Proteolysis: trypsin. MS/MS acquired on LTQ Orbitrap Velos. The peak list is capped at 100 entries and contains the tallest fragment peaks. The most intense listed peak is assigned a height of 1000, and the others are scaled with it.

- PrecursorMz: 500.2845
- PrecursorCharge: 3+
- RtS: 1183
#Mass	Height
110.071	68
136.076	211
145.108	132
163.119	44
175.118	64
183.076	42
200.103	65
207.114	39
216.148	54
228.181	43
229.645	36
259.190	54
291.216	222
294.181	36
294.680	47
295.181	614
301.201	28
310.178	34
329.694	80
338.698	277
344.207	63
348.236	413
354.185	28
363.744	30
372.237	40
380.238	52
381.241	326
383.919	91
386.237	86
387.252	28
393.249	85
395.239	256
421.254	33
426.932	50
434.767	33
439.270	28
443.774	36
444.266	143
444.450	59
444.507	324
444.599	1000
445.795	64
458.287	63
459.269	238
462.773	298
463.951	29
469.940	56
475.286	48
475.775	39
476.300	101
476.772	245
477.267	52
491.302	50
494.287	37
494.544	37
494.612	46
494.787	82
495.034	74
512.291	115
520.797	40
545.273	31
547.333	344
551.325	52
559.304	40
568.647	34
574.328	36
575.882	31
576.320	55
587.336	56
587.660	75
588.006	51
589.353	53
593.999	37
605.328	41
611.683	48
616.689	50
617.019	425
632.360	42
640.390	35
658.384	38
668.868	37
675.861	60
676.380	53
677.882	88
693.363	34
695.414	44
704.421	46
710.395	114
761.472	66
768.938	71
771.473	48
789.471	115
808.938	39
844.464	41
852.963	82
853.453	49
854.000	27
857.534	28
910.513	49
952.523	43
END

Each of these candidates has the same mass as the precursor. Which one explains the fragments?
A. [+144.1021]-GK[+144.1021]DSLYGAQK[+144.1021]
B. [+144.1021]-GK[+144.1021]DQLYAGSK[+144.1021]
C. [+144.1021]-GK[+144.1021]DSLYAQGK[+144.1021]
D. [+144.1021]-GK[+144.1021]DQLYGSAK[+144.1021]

Answer: C
A count of matched b and y ions gives 12 for A, 4 for B, 15 for C and 4 for D.

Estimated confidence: fairly confident
Fragment matches:
- y1, 291.216
- y2, 348.236
- y3, 476.300
- y4, 547.333
- y5, 710.395
- y7, 910.513
- b3, 589.353
- b3++, 295.181
- b4, 676.380
- b4++, 338.698
- b5, 789.471
- b5++, 395.239
- b6++, 476.772
- b7++, 512.291
- b8++, 576.320
- y3-H2O, 458.287
- y3-NH3, 459.269
- y5-NH3, 693.363
- b4-H2O, 658.384
- b4-H2O++, 329.694
- b5-H2O++, 386.237
- a5, 761.472
- precursor-H2O+++, 494.287
- precursor-NH3+++, 494.612
- imm Y, 136.076
- cleaved tag, 145.108
- b6++ iso1, 477.267